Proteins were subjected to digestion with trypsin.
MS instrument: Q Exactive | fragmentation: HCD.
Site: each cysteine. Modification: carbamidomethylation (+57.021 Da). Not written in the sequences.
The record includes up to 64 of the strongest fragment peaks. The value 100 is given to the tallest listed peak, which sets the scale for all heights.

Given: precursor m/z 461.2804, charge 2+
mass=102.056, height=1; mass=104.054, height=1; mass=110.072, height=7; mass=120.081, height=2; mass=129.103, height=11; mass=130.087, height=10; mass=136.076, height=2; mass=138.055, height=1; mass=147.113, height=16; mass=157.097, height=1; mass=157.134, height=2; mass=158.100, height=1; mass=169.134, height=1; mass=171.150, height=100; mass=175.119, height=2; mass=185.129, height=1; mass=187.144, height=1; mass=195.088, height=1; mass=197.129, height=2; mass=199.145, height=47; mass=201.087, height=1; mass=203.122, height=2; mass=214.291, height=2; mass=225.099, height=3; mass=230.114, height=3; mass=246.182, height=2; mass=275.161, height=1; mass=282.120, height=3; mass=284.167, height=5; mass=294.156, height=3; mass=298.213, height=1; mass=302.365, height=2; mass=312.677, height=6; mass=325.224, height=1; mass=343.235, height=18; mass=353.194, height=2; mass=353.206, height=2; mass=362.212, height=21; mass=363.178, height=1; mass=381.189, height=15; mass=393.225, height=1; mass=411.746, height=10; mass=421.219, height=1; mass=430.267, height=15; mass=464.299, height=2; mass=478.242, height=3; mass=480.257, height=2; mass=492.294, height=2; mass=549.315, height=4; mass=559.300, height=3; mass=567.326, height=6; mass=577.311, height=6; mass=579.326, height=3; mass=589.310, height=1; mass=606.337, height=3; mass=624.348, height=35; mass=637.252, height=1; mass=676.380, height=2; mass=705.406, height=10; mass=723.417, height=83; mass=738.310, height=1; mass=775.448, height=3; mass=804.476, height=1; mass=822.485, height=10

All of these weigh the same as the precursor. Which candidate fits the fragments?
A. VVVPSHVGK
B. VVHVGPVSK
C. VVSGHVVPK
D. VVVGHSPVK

Result: D, VVVGHSPVK.

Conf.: 0.99
Ion assignments: {"147.113": "y1", "246.182": "y2", "343.235": "y3", "430.267": "y4", "567.326": "y5", "284.167": "y5^2", "624.348": "y6", "312.677": "y6^2", "723.417": "y7", "362.212": "y7^2", "822.485": "y8", "411.746": "y8^2", "199.145": "b2", "298.213": "b3", "492.294": "b5", "579.326": "b6", "676.380": "b7", "775.448": "b8", "129.103": "y1-H2O", "130.087": "y1-NH3", "325.224": "y3-H2O", "549.315": "y5-H2O", "275.161": "y5-H2O^2", "606.337": "y6-H2O", "705.406": "y7-H2O", "353.206": "y7-H2O^2", "804.476": "y8-H2O", "171.150": "a2", "464.299": "a5", "157.097": "internal VG", "169.134": "internal PV-CO", "195.088": "internal GH", "197.129": "internal PV", "225.099": "internal HS", "282.120": "internal GHS", "294.156": "internal VGH", "381.189": "internal VGHS", "393.225": "internal VVGH", "421.219": "internal HSPV", "110.072": "immonium H"}